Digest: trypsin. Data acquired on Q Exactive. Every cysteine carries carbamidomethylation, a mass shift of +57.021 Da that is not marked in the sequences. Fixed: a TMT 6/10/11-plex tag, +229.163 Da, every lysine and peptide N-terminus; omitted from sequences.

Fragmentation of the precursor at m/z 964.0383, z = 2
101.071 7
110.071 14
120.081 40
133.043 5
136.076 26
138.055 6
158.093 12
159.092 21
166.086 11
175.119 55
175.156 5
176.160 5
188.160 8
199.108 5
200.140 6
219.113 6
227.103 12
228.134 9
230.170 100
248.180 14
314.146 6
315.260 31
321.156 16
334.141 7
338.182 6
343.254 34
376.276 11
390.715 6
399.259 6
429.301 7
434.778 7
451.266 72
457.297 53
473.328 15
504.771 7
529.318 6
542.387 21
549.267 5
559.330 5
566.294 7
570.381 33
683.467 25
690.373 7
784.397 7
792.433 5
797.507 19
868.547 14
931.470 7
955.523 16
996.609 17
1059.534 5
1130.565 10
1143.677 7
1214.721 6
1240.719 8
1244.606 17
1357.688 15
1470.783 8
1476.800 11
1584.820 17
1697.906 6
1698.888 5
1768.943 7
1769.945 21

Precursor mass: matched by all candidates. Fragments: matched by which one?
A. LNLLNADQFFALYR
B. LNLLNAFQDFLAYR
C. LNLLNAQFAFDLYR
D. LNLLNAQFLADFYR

It's C: LNLLNAQFAFDLYR. Count of matched b and y ions: 16 for A, 16 for B, 22 for C and 18 for D.

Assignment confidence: 99%
Peak identities: 101.07 (imm(Q)), 120.08 (imm(F)), 136.08 (imm(Y)), 158.09 (y1-NH3), 175.12 (y1), 200.14 (int NL-CO), 219.11 (int FA), 228.13 (int NL), 230.17 (tag ion), 314.15 (int NAQ), 315.26 (a1), 321.16 (y2-NH3), 334.14 (int AFD), 338.18 (y2), 343.25 (b1), 429.30 (a2), 451.27 (y3), 457.30 (b2), 542.39 (a3), 549.27 (y4-NH3), 566.29 (y4), 570.38 (b3), 683.47 (b4), 784.40 (y6), 797.51 (b5), 868.55 (b6), 931.47 (y7), 955.52 (parent-NH3++), 996.61 (b7), 1059.53 (y8), 1130.57 (y9), 1143.68 (b8), 1214.72 (b9), 1244.61 (y10), 1357.69 (y11), 1470.78 (y12), 1476.80 (b11), 1584.82 (y13)